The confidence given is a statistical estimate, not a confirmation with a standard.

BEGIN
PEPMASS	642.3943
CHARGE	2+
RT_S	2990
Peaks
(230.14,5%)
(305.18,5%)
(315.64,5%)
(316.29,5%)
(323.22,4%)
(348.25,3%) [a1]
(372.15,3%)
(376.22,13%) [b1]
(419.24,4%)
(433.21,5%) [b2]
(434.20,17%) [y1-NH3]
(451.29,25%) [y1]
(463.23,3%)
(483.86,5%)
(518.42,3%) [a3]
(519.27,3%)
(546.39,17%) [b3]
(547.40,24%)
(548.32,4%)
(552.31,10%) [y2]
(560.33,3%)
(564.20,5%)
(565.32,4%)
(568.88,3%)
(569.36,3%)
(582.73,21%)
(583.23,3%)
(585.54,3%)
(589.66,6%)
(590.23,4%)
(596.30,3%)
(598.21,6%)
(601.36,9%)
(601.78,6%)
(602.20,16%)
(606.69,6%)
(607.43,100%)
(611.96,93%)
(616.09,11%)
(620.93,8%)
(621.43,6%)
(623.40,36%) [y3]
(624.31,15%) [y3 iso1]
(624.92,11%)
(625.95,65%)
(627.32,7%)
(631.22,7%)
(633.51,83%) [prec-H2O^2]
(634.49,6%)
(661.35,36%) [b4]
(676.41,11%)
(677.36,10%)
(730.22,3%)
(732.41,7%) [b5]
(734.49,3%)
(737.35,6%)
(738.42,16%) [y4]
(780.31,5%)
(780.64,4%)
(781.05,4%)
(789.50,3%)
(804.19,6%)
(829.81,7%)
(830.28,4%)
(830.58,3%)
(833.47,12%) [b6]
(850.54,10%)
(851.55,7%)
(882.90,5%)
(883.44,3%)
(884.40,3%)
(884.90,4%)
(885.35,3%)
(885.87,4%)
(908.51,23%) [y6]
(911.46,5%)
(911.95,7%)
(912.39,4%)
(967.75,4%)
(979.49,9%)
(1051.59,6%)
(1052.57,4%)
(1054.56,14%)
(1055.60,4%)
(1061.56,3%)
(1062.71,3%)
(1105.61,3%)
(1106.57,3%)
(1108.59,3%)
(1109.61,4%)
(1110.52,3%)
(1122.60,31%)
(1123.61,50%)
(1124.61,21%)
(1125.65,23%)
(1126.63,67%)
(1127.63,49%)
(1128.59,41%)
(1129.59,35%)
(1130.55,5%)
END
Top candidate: (tmtpro)-AGIDATK(tmtpro) [0.99]
Elemental formula: C44[13C]14H100N10[15N]4O17 | Error: -0.1 ppm | Explained intensity: 24% | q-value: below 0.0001 | Residues the ladder does not order: none

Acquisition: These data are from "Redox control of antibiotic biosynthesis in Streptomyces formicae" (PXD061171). This sample is of Streptomyces formicae origin. Experimental condition: material: whole-cell biomass; medium: SFM agar; time: 5 days growth. Proteins were digested with trypsin. Precursors were fragmented using CID; instrument: Orbitrap Eclipse. Fragments were measured at unit resolution, so match them within 0.5 m/z.